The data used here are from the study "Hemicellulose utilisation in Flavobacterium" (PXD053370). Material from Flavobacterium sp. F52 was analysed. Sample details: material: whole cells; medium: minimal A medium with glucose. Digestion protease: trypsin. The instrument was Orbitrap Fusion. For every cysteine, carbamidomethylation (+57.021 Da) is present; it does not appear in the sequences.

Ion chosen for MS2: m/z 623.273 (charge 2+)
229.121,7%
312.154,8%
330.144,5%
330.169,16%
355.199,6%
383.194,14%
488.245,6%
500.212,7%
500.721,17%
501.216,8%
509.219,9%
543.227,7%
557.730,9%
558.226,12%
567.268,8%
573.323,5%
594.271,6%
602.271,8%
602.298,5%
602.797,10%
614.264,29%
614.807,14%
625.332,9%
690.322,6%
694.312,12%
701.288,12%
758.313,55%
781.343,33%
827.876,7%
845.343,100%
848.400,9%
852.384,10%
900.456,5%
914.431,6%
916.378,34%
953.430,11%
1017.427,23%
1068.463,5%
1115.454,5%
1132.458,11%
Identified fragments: {"y4": 614.264, "y5 +S": 701.288, "y6 +G": 758.313, "y7 +S": 845.343, "y8 +A": 916.378, "y9 +T": 1017.427, "y9 2+": 509.219, "y10 +D": 1132.458, "b2 +ID": 229.121, "b3 +T": 330.169, "b5 +AS": 488.245, "y6-CH4SO": 694.312, "y7-CH4SO": 781.343, "y8-CH4SO": 852.384, "y9-CH4SO": 953.430, "y9-H2O 2+": 500.212, "y10-CH4SO": 1068.463, "y10-H2O 2+": 557.730, "y10-NH3 2+": 558.226, "b3-H2O": 312.154, "b4-H2O": 383.194}
Candidate sequences:
#1 IDTASGSYM[+15.9949]ER	0.99
Modifications: oxidation on M9 | Calculated monoisotopic mass: 1244.5343 Da | Intensity explained: 74% | Order taken from the database: Y8-R11